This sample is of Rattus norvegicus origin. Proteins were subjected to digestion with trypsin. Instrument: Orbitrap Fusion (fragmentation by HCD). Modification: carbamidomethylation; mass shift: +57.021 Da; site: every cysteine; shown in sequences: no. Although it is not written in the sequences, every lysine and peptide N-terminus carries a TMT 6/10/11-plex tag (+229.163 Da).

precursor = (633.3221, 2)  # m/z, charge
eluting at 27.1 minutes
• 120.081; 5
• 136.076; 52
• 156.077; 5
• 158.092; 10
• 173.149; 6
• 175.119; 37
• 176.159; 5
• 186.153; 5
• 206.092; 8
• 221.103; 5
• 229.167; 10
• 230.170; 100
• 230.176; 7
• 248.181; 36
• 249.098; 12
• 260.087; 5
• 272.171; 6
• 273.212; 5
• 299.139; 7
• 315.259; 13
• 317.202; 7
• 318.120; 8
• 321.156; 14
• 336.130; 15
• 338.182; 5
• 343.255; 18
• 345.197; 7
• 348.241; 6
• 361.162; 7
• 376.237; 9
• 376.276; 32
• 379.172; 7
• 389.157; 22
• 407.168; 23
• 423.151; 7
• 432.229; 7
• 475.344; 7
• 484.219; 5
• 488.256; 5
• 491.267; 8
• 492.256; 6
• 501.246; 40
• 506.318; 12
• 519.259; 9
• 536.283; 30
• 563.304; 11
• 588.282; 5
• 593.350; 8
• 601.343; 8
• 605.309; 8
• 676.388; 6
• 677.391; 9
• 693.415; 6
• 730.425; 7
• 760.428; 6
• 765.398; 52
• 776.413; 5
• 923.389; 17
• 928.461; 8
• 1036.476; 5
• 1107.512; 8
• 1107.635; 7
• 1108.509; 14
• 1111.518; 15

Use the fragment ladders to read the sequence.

The precursor m/z of 633.3221 at charge 2+ translates to a neutral mass of 1264.630 Da.

y series, reading in from the C-terminus, initial value water plus a proton (19.018):
y1 175.119: +156.101 = R
y2 338.182: +163.063 = Y
y3 501.246: +163.064 = Y
y 923.389: +422.143 = a stretch of undetermined residues
How far from the last y ion to MH+? 342.25 = L/I with the terminal +229.16

b series, N-terminal residue first, counted from a proton (1.007):
b1 343.255: +342.248 = L/I with the terminal +229.16
b2 506.318: +163.063 = Y
b3 593.350: +87.032 = S
b5 765.398: +172.048 = a gap, perhaps D + G
b6 928.461: +163.063 = Y
Whole peptide (MH+, less water) minus the last b ion: 319.17 = a gap, perhaps R + Y

Result: LYS[gap 172.048]YYR, incomplete where a mass is shown. Leu and Ile weigh the same, so both are written L.

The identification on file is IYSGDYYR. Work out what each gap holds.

GD weighs 172.048, for the gap of 172.048.
Peptide mass: 1264.629 Da (calculated).

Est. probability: 0.85
Also possible: LYSGDYYR (0.10)
Annotation for the leading candidate: 230.170 = intact tag, 765.398 = b5, 136.076 = Imm-Y, 501.246 = y3, 175.119 = y1, 343.255 = b1, 923.389 = y7, 321.156 = y2-NH3, 315.259 = a1, 506.318 = b2, 158.092 = y1-NH3, 593.350 = b3, 928.461 = b6, 423.151 = int(YSGD), 338.182 = y2, 260.087 = int(SGD), 484.219 = y3-NH3